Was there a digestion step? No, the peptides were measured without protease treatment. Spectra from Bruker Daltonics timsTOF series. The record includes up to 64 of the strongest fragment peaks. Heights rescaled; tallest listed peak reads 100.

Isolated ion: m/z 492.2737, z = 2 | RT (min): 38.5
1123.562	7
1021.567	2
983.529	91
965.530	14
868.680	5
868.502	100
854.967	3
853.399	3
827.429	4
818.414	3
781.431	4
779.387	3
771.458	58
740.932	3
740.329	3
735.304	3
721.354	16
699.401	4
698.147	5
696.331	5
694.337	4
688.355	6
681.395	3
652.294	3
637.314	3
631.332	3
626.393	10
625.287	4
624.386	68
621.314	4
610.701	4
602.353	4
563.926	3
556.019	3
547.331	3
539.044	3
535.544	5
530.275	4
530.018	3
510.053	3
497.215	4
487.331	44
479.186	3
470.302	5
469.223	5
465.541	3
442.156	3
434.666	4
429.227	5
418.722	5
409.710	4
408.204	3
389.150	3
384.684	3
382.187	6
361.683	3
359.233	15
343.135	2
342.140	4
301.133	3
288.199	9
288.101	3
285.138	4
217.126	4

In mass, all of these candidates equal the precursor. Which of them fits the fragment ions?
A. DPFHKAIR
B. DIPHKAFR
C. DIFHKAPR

A = DPFHKAIR. Matched b and y fragment ions: 9 for A, 1 for B and 1 for C.

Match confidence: 99%
Assigned peaks: 288.20: y2 | 342.14: b3-H2O | 359.23: y3 | 382.19: internal PFH | 470.30: y4-NH3 | 479.19: b4-H2O | 487.33: y4 | 497.22: b4 | 624.39: y5 | 625.29: b5 | 696.33: b6 | 771.46: y6 | 868.50: y7 | 983.53: parent